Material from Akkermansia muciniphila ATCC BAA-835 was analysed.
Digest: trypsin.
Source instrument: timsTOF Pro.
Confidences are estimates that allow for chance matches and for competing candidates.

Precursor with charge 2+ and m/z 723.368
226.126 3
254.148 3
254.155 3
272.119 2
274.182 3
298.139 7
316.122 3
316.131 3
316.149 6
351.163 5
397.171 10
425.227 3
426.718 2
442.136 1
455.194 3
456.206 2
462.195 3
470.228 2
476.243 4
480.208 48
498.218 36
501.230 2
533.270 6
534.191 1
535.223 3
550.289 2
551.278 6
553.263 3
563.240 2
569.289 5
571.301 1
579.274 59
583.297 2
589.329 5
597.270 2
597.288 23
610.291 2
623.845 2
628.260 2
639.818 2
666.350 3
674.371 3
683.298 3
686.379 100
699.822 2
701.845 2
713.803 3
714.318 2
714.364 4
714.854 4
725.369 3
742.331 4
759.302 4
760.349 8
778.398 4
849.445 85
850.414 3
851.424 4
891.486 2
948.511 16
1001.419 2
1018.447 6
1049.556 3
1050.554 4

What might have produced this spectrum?
* (-17.03)-QAVDTVYPLSDVR (confident)

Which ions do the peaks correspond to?
| m/z | ion |
|---|---|
| 686.379 | y6 |
| 849.445 | y7 |
| 579.274 | b6-H2O |
| 480.208 | b5-H2O |
| 498.218 | b5 |
| 597.288 | b6 |
| 948.511 | y8 |
| 397.171 | b4 |
| 760.349 | b7 |
| 298.139 | internal-VDT-H2O |
| 316.149 | internal-VDT |
| 589.329 | y5 |
| 569.289 | a6 |
| 714.854 | prec-NH3++ |
| 714.364 | prec-H2O++ |
| 742.331 | b7-H2O |
| 1050.554 | y9 iso1 |
| 476.243 | y4 |
| 254.148 | a3 |
| 1049.556 | y9 |
| 274.182 | y2 |
| 425.227 | y7++ |